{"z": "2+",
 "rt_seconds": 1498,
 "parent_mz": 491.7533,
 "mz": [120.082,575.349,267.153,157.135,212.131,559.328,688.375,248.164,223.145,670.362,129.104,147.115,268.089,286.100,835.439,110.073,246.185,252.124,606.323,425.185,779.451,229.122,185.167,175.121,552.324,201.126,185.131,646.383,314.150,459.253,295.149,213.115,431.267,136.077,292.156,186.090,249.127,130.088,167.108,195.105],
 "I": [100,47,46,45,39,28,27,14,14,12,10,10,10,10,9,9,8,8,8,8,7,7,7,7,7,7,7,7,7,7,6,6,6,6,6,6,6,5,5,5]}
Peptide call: FFEGAGQVK (confident)
Modifications: none; Chemical formula: C46H67N11O13; Mass error: +0.1 ppm; Share of listed intensity explained: 48%; Neutral mass: 981.492 Da; Residues the ladder does not order: G4-A5, G6-Q7
Peak labels: 120.082: immonium F | 129.104: y1-H2O | 130.088: y1-NH3 | 147.115: y1 | 186.090: internal-GQ | 246.185: y2 | 267.153: a2 | 295.149: b2 | 314.150: internal-GAGQ | 431.267: y4 | 559.328: y6 | 670.362: y7-H2O | 688.375: y7 | 835.439: y8

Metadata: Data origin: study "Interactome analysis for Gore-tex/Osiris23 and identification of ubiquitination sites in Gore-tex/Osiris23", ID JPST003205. Sample: Drosophila melanogaster. Conditions of this sample: strain: Schneider 2 (S2) cells; material: cultured cells; medium: Sf-900II serum-free medium. enzyme=trypsin.